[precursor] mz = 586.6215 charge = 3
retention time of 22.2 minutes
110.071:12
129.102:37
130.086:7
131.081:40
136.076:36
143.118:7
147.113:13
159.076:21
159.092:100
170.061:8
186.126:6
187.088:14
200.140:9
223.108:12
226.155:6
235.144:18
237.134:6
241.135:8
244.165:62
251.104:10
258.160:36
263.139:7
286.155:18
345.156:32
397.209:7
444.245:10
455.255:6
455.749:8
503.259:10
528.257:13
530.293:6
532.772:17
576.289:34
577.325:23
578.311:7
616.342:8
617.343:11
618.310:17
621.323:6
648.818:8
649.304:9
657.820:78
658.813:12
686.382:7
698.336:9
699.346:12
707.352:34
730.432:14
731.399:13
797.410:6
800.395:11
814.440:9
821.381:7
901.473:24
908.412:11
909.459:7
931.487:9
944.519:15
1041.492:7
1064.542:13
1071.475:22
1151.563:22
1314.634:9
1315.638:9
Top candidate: SAWVYSYSQNKAEPK
Reliability: secure
Modifications: none; Chemical formula: C80H116N20O25; Calculated monoisotopic mass: 1756.8420 Da; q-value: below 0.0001; Protein: Uncharacterized protein (Celly_0380, F0RI89); Residues: 169-183; Protein's organism: Cellulophaga lytica; Residues the ladder does not order: S1-A2, V4-Y5, N10-K11, A12-E13
What each peak is: y1-H2O at 129.102, y1-NH3 at 130.086, a2 at 131.081, imm. Y at 136.076, y1 at 147.113, b2 at 159.076, imm. W at 159.092, internal KA at 200.140, internal YS-CO at 223.108, y2-H2O at 226.155, internal VY-CO at 235.144, y2 at 244.165, internal YS at 251.104, internal WV-CO at 258.160, internal VY at 263.139, internal WV at 286.155, b3 at 345.156, y4 at 444.245, y9++ at 532.772, y10++ at 576.289, y11-H2O++ at 648.818, y6 at 686.382, y12++ at 707.352, y7-NH3 at 797.410, y13++ at 800.395, y7 at 814.440, y8 at 901.473, y9 at 1064.542, y10 at 1151.563

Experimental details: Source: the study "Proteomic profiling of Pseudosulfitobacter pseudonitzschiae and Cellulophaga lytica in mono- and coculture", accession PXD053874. The study covers Cellulophaga lytica and Pseudosulfitobacter pseudonitzschiae. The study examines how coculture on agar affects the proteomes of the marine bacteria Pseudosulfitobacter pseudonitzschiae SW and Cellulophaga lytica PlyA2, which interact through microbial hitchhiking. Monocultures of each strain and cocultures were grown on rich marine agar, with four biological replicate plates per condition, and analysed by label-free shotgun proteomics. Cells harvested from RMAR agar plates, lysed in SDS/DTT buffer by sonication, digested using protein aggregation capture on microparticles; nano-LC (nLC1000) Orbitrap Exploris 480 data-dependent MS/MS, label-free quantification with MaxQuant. Experimental condition: material: cells from agar colonies; medium: RMAR agar (1.2% agar). The digest was prepared with trypsin. Spectra were recorded on Orbitrap Exploris 480 using HCD fragmentation.